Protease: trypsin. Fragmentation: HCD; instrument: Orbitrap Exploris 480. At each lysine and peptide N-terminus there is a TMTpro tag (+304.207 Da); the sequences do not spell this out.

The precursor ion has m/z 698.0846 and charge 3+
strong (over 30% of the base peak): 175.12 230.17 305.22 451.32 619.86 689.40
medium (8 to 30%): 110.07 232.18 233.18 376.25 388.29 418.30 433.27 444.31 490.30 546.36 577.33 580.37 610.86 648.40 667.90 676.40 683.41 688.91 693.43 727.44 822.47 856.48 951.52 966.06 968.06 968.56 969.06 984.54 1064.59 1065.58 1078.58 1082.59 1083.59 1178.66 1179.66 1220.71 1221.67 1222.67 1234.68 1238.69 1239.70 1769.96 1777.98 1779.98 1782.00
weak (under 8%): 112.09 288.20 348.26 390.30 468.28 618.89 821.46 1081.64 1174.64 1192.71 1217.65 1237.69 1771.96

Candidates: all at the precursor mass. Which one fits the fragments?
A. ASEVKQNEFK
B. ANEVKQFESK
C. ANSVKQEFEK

Answer: C
Matches (b and y ions) = 5 for A, 4 for B and 12 for C.

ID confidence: secure
Assigned peaks:
| m/z | ion |
|---|---|
| 451.32 | y1 |
| 580.37 | y2 |
| 727.44 | y3 |
| 856.48 | y4 |
| 984.54 | y5 |
| 376.25 | b1 |
| 490.30 | b2 |
| 577.33 | b3 |
| 676.40 | b4 |
| 618.89 | b6++ |
| 683.41 | b7++ |
| 821.46 | b9++ |
| 348.26 | a1 |
| 648.40 | a4 |
| 305.22 | whole tag |
Apparently also in the isolation window: QLFEELRR (2+), giving y1 175.12, y3 444.31, b2 546.36, b3 693.43, b4 822.47, b5 951.52, b7 1220.71